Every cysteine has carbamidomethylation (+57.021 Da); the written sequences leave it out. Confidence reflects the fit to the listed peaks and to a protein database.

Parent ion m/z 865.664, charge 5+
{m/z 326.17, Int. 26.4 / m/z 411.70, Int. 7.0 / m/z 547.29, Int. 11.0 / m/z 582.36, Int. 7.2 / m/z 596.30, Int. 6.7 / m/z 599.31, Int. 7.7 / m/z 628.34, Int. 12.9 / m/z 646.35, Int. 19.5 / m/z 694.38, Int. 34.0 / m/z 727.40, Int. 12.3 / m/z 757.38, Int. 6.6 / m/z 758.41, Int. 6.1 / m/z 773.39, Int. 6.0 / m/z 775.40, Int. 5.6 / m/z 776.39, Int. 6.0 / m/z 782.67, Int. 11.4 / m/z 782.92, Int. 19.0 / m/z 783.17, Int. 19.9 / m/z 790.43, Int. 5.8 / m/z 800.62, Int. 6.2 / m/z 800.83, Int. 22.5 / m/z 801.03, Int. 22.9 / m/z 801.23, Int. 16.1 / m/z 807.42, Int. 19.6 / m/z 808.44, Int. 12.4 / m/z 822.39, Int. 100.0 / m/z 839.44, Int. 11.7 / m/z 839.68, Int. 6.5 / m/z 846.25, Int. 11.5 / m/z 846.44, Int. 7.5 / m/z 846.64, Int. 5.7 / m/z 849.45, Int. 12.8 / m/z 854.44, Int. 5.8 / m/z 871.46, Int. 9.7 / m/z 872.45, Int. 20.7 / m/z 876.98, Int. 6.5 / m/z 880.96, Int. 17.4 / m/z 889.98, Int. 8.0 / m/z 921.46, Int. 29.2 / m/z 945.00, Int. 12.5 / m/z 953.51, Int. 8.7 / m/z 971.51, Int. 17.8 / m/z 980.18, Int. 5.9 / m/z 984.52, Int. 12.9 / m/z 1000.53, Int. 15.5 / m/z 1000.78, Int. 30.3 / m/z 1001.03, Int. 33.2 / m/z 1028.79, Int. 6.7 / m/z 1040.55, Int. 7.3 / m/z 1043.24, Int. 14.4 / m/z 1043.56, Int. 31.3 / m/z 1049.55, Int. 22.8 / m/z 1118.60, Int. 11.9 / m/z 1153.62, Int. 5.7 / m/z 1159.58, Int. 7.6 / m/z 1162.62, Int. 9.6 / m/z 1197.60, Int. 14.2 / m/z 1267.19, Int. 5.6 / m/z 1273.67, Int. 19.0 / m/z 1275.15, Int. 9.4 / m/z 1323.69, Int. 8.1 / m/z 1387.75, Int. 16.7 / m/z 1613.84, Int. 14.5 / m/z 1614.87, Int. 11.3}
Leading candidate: VPEPGYTKVPEPGSIKVPDQGFIKFPEPGAIKVPEQGYTK
Match probability: 90%
Modified residues: none
Calculated mass: 4323.2831 Da
Intensity explained: 61%
Neutral mass: 4323.284 Da
Residues whose order the peaks leave open: V1-E3, P4-K8, P10-E11, P12-I15, K16-V17, P18-I23, P26-E27, P28-A30, P34-E35, Q36-K40
Peak annotations:
{m/z 326.17, Int. 26.4 b3+ / m/z 411.70, Int. 7.0 y7++ / m/z 547.29, Int. 11.0 int. PGYTK / m/z 582.36, Int. 7.2 int. PGSIKV / m/z 596.30, Int. 6.7 y5+ / m/z 599.31, Int. 7.7 b11++ / m/z 628.34, Int. 12.9 ? / m/z 646.35, Int. 19.5 int. PGYTKV / m/z 694.38, Int. 34.0 y13++ / m/z 727.40, Int. 12.3 ? / m/z 757.38, Int. 6.6 ? / m/z 758.41, Int. 6.1 ? / m/z 773.39, Int. 6.0 ? / m/z 775.40, Int. 5.6 ? / m/z 776.39, Int. 6.0 b15++ / m/z 782.67, Int. 11.4 ? / m/z 782.92, Int. 19.0 ? / m/z 783.17, Int. 19.9 ? / m/z 790.43, Int. 5.8 ? / m/z 800.62, Int. 6.2 y37^5 / m/z 800.83, Int. 22.5 y37^5 isotope / m/z 801.03, Int. 22.9 y37^5 2nd isotope / m/z 801.23, Int. 16.1 y37^5 3rd isotope / m/z 807.42, Int. 19.6 y15++ / m/z 808.44, Int. 12.4 ? / m/z 822.39, Int. 100.0 y7+ / m/z 839.44, Int. 11.7 ? / m/z 839.68, Int. 6.5 ? / m/z 846.25, Int. 11.5 ? / m/z 846.44, Int. 7.5 ? / m/z 846.64, Int. 5.7 ? / m/z 849.45, Int. 12.8 y23+++ / m/z 854.44, Int. 5.8 b8-H2O+ / m/z 871.46, Int. 9.7 ? / m/z 872.45, Int. 20.7 b8+ / m/z 876.98, Int. 6.5 ? / m/z 880.96, Int. 17.4 y16++ / m/z 889.98, Int. 8.0 b17++ / m/z 921.46, Int. 29.2 y8+ / m/z 945.00, Int. 12.5 y17++ / m/z 953.51, Int. 8.7 b9-H2O+ / m/z 971.51, Int. 17.8 b9+ / m/z 980.18, Int. 5.9 ? / m/z 984.52, Int. 12.9 ? / m/z 1000.53, Int. 15.5 ? / m/z 1000.78, Int. 30.3 ? / m/z 1001.03, Int. 33.2 ? / m/z 1028.79, Int. 6.7 ? / m/z 1040.55, Int. 7.3 ? / m/z 1043.24, Int. 14.4 y29+++ / m/z 1043.56, Int. 31.3 ? / m/z 1049.55, Int. 22.8 y9+ / m/z 1118.60, Int. 11.9 y31+++ / m/z 1153.62, Int. 5.7 ? / m/z 1159.58, Int. 7.6 ? / m/z 1162.62, Int. 9.6 y10+ / m/z 1197.60, Int. 14.2 b11+ / m/z 1267.19, Int. 5.6 ? / m/z 1273.67, Int. 19.0 y23++ / m/z 1275.15, Int. 9.4 ? / m/z 1323.69, Int. 8.1 ? / m/z 1387.75, Int. 16.7 y13+ / m/z 1613.84, Int. 14.5 y15+ / m/z 1614.87, Int. 11.3 ?}

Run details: The sample derives from Homo sapiens. Sample details: material: urine; method: MStern blot, Q Exactive, 75 min gradient, DDA. Peptides were produced with trypsin as the protease. Fragmented using HCD.